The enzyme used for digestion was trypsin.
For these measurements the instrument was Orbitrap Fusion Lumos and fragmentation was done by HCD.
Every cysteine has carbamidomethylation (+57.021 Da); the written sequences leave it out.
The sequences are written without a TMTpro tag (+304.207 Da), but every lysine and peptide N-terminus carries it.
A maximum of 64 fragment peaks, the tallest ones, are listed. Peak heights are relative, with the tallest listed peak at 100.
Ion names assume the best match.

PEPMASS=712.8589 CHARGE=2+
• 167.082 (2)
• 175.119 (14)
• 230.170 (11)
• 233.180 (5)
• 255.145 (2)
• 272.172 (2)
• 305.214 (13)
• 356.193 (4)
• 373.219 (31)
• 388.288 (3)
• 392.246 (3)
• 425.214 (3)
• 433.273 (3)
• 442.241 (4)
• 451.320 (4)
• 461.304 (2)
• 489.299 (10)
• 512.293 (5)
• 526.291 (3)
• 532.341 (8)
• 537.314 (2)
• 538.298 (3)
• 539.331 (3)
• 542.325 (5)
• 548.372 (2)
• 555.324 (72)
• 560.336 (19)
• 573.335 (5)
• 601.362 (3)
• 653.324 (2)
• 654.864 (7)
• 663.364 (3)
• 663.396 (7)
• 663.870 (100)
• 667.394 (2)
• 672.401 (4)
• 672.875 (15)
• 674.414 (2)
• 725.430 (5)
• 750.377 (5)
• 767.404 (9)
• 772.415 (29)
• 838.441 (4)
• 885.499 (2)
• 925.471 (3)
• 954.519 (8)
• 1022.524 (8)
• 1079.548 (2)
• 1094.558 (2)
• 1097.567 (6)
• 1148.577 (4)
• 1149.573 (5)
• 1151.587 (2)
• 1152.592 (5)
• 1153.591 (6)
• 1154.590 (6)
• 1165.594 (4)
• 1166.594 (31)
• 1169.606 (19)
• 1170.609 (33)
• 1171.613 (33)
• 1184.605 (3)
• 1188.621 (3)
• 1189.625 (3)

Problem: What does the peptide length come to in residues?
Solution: Its length is 10 residues.

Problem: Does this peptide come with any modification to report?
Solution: Yes, namely phosphorylation on S7.

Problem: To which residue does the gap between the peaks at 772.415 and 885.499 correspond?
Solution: The distance between the peaks is 113.084, which fits the residue mass of leucine or isoleucine (L/I), 113.084.

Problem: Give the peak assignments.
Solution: 175.119 [y1 +R]; 373.219 [y3 +PT]; 489.299 [b2 +PS]; 560.336 [b3 +A]; 772.415 [b5 +PD]; 885.499 [b6 +L]; 356.193 [y3-NH3]; 442.241 [y4-H3PO4]; 555.324 [y5-H3PO4]; 767.404 [y7-H3PO4]; 838.441 [y8-H3PO4]; 925.471 [y9-H3PO4]; 542.325 [b3-H2O]; 954.519 [b7-H3PO4]; 461.304 [a2]; 532.341 [a3]; 663.870 [precursor-H3PO4++]; 305.214 [tag ion]

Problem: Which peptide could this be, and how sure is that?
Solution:
1. PSAPDLS(ph)PTR (confidence 99%)

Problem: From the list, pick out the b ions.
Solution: b2, b3, b5 and b6.

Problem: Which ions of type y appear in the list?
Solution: y1 and y3.

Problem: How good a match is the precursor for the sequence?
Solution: Against the calculated m/z of 712.8589, the error is 0.0 ppm.

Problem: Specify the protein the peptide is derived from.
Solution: Isoform 2 of Sorbin and SH3 domain-containing protein 2 (Sorbs2, Q3UTJ2-2), residues 367 to 376; number of other genes with the same peptide: 4.